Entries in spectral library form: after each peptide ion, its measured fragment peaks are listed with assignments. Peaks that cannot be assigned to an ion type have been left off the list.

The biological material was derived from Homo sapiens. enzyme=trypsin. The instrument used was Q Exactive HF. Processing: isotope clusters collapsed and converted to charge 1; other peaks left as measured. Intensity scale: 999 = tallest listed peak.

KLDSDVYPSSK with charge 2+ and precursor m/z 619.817
147.113	148	y1
216.135	77	y2-H2O
224.175	58	b2-H2O
234.144	244	y2
242.186	50	b2
318.095	58	internal-DSD
321.177	92	y3
400.219	153	y4-H2O
417.162	122	internal-DSDV
418.229	999	y4
581.292	167	y5
611.307	81	parent-NH3²⁺
658.340	105	b6
680.366	86	y6
793.408	74	a7
821.410	141	b7
882.426	89	y8
997.440	291	y9
1110.540	131	y10
Posterior probability: 0.99